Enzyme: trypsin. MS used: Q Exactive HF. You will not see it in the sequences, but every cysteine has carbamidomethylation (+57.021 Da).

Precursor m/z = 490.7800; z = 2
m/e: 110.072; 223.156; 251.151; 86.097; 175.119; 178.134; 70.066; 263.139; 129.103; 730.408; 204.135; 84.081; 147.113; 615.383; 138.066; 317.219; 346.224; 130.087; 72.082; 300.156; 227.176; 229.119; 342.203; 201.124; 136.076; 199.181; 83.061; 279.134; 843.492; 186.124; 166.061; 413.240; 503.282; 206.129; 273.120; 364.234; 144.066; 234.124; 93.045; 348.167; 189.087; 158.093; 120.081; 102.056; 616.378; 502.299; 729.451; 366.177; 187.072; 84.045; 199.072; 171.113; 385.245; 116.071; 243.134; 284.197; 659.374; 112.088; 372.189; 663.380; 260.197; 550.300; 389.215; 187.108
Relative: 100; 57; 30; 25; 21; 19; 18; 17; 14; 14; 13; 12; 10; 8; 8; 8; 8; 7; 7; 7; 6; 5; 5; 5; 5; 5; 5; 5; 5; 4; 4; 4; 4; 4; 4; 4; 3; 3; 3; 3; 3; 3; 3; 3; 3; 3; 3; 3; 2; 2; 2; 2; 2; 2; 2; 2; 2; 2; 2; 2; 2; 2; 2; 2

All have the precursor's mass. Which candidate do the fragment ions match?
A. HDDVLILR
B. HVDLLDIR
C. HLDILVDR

Choice C (HLDILVDR).

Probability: 0.99
Matched peaks: 72.082 = imm. V, 86.097 = imm. L/I, 110.072 = imm. H, 112.088 = imm. R-NH3, 158.093 = y1-NH3, 175.119 = y1, 199.181 = IL-CO internal, 201.124 = LD-CO internal, 223.156 = a2, 227.176 = IL internal, 229.119 = LD internal, 251.151 = b2, 273.120 = y2-NH3, 342.203 = LDI internal, 348.167 = b3-H2O, 366.177 = b3, 372.189 = y3-NH3, 389.215 = y3, 502.299 = y4, 615.383 = y5, 730.408 = y6, 843.492 = y7